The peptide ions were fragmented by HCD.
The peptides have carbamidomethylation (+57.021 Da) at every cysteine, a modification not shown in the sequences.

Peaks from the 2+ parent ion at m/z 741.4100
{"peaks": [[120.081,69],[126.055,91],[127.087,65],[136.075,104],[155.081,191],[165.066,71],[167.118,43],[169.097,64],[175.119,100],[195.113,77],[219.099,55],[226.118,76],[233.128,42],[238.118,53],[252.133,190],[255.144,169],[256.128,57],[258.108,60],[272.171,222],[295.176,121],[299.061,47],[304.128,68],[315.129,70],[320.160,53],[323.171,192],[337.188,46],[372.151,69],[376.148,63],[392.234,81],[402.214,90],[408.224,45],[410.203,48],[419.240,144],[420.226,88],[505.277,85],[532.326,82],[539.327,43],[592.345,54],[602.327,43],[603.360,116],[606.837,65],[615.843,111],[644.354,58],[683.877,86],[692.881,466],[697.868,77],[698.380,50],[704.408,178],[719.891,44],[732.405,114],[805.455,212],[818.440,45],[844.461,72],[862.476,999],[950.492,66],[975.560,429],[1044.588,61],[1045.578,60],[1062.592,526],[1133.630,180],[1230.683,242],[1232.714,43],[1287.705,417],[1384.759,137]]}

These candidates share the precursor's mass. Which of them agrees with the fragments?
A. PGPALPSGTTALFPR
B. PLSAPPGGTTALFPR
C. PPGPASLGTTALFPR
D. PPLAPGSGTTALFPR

C, namely PPGPASLGTTALFPR.

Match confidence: secure
Annotated peaks:
120.08: immonium F
127.09: internal-PG-CO
155.08: internal-PG
167.12: a2
169.10: internal-PA
175.12: y1
195.11: b2
226.12: internal-GPA
238.12: internal-PAS-H2O
252.13: b3
255.14: y2-NH3
256.13: internal-PAS
272.17: y2
323.17: internal-PGPA
402.21: b5-H2O
410.20: internal-PGPAS
419.24: y3
420.23: b5
532.33: y4
602.33: b7-H2O
603.36: y5
606.84: y12-H2O^2
615.84: y12^2
644.35: y13^2
683.88: y14-H2O^2
692.88: y14^2
704.41: y6
732.41: precursor-H2O^2
805.46: y7
844.46: y8-H2O
862.48: y8
950.49: b11
975.56: y9
1044.59: y10-H2O
1062.59: y10
1133.63: y11
1230.68: y12
1287.71: y13
1384.76: y14